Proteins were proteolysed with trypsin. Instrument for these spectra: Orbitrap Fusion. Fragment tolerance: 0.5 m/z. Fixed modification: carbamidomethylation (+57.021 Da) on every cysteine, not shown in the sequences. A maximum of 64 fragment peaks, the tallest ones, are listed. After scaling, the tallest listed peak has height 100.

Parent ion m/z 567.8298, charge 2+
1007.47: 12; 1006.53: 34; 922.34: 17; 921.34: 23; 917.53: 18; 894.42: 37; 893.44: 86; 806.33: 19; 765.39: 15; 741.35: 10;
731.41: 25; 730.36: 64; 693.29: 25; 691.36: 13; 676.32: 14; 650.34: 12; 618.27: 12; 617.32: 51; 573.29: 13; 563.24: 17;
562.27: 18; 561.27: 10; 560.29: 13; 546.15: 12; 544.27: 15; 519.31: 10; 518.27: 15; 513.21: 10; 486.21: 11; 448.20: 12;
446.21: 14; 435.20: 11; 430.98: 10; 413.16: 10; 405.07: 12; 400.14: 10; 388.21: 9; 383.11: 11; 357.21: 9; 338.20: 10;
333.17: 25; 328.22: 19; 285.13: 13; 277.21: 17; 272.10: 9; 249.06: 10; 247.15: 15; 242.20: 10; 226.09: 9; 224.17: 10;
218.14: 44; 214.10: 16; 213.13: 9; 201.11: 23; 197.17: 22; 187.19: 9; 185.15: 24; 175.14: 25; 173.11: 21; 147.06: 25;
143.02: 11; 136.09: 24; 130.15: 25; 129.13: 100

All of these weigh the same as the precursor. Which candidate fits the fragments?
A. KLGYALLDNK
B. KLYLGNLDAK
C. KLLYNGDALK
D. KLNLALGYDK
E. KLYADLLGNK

Answer B: KLYLGNLDAK.

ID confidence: firm, 99%
Ions assigned:
- y1-H2O+, 129.13
- Imm-Y, 136.09
- y1+, 147.06
- y2-NH3+, 201.11
- a2+, 214.10
- y2+, 218.14
- b2-H2O+, 224.17
- b2+, 242.20
- y3+, 333.17
- b3-NH3+, 388.21
- y4+, 446.21
- b4+, 518.27
- y5+, 560.29
- y6+, 617.32
- y6+ iso1, 618.27
- y7+, 730.36
- y7+ iso1, 731.41
- y8+, 893.44
- y8+ iso1, 894.42
- b8+, 917.53
- y9+, 1006.53
- y9+ iso1, 1007.47